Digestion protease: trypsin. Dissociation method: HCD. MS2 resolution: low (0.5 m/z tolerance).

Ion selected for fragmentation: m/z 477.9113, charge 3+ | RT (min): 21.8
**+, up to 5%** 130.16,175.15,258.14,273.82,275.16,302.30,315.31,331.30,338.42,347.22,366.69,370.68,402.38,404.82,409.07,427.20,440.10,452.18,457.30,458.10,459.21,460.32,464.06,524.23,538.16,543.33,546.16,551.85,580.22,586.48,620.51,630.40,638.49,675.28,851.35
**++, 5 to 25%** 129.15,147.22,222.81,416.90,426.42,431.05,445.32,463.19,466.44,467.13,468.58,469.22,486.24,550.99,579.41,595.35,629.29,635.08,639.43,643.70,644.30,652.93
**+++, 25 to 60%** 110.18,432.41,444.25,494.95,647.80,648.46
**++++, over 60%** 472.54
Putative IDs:
1. HHRDEQK[Carbamidomethyl]PATR (prob. 90%)
Elemental formula: C58H94N24O19; Backbone bonds with an ion: 8 of 10; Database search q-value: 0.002; Measured neutral mass: 1430.712 Da
What each peak is:
  110.18 immonium H
  129.15 b2-H2O++
  175.15 y1
  275.16 b2
  315.31 y5++
  347.22 y3
  432.41 y10+++
  444.25 y4
  445.32 y4 isotope
  494.95 b7++
  546.16 b4
  579.41 y9++
  647.80 y10++
  675.28 b5